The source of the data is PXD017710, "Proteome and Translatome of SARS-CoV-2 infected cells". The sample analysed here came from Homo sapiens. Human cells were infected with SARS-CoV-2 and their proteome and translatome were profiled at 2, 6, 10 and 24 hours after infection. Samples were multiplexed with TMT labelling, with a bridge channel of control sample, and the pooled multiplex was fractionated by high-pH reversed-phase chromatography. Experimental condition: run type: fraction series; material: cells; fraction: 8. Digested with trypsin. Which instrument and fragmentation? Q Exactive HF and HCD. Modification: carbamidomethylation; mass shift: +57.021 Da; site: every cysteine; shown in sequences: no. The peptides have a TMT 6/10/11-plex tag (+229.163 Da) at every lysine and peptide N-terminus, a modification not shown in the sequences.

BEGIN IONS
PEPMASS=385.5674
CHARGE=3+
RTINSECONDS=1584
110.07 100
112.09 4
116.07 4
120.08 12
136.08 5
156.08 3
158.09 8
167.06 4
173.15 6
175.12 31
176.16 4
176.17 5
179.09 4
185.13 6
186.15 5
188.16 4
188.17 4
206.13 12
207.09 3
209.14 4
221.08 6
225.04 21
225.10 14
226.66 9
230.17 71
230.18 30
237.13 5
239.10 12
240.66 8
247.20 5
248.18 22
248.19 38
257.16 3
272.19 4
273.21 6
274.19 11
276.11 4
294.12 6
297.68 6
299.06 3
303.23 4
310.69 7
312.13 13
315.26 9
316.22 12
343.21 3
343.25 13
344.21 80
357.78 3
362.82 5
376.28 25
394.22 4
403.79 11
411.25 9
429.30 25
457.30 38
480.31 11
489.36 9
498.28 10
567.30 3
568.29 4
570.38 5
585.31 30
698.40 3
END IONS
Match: NLLSSHVR (high)
Modifications: only the fixed ones
Calculated monoisotopic mass: 1153.6770 Da
Mass error: +2.9 ppm
Backbone bonds with an ion: 7 of 7
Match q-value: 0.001
Source protein: Multifunctional methyltransferase subunit TRM112-like protein (TRMT112, Q9UI30)
Protein positions: 7-14
Specificity: one end was not made by the enzyme
Residues the ladder does not order: none
Annotated peaks:
ion	m/z
Imm-H	110.07
b1	344.21
cleaved tag	230.17
b2	457.30
y1	175.12
y5	585.31
a2	429.30
internal SH	225.10
internal SSH	312.13
a1	316.22
y3++	206.13
y2	274.19
y4	498.28
y3	411.25
y1-NH3	158.09
internal SSH-H2O	294.12
internal HV	237.13
b3	570.38
internal HV-CO	209.14
y3-NH3	394.22
Imm-R-NH3	112.09
y5-NH3	568.29
y5-H2O	567.30
y6	698.40
y2-NH3	257.16
internal SH-H2O	207.09